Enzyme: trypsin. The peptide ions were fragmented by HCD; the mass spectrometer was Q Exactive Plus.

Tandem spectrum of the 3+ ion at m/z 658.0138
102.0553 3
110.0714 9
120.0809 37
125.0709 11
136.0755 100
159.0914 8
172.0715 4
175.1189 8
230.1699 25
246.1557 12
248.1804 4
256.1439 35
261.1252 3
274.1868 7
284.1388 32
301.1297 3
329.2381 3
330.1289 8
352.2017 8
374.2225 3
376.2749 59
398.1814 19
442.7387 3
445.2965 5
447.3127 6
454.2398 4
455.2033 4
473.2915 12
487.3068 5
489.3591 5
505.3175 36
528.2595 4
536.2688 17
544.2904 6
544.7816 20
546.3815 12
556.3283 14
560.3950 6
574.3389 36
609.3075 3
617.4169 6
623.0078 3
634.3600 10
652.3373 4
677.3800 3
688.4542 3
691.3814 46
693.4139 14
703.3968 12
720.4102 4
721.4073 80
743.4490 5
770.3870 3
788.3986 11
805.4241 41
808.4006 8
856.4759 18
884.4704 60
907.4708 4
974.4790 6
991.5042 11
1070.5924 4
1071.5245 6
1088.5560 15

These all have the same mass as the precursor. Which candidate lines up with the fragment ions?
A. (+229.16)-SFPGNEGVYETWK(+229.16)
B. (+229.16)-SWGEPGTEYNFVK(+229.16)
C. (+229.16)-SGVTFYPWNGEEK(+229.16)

The answer is (+229.16)-SGVTFYPWNGEEK(+229.16), option C. Count the b and y ions that match: 1 for A, 1 for B and 13 for C.

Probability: 0.99
Identified fragments: imm. E at 102.0553; imm. F at 120.0809; imm. Y at 136.0755; imm. W at 159.0914; int. NG at 172.0715; intact tag at 230.1699; int. PW-CO at 256.1439; int. YP at 261.1252; int. PW at 284.1388; int. WN at 301.1297; b2 at 374.2225; y1 at 376.2749; int. PWN at 398.1814; a3 at 445.2965; int. PWNG at 455.2033; b3 at 473.2915; y2-H2O at 487.3068; y2 at 505.3175; y7-NH3²⁺ at 536.2688; y7²⁺ at 544.7816; b4-H2O at 556.3283; b4 at 574.3389; y3 at 634.3600; p-NH3³⁺ at 652.3373; y4 at 691.3814; a5 at 693.4139; b5-H2O at 703.3968; b5 at 721.4073; y5-NH3 at 788.3986; y5 at 805.4241; a6 at 856.4759; b6 at 884.4704; y6-NH3 at 974.4790; y6 at 991.5042; y7-NH3 at 1071.5245; y7 at 1088.5560